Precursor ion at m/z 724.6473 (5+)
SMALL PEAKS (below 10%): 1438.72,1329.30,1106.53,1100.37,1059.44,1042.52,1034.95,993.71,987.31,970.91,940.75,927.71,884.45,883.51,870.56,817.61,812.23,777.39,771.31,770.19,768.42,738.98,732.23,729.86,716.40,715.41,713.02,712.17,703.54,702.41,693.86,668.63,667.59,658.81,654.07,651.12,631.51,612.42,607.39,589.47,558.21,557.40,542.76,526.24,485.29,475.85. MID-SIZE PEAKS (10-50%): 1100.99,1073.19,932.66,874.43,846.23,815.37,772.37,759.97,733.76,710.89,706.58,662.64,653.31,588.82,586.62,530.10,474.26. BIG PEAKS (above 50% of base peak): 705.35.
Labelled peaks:
y11^2+ 588.82
y12^2+ 653.31
y13^2+ 710.89
y16^2+ 883.51
y17^2+ 940.75
y22^3+ 846.23
b9^2+ 485.29
b10^2+ 542.76
b11^2+ 607.39
b16^2+ 927.71
b19^2+ 1100.37
y16-H2O^2+ 874.43
b11-H3PO4^2+ 558.21
b18-H3PO4^2+ 993.71
p-H3PO4^5+ 705.35
Sequences that fit: {"AAAKDDS(+79.97)DDDEEDS(+79.97)DDDDDDEDM(+15.99)EEAKPAAAK": "fairly high, 90%"}
PTMs: phosphorylation on S7, phosphorylation on S14 and oxidation on M23; Calculated monoisotopic mass: 3618.2034 Da; Precursor error: -0.9 ppm; Cleavages seen: 8 of 31; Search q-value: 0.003; Observed mass: 3618.200 Da; Residues the ladder does not order: A1-D9, E12-D15, D22-K32

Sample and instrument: The proteins underwent trypsin digestion. Mass spectrometer used: LTQ Orbitrap. Fragments were measured at unit resolution, so match them within 0.5 m/z.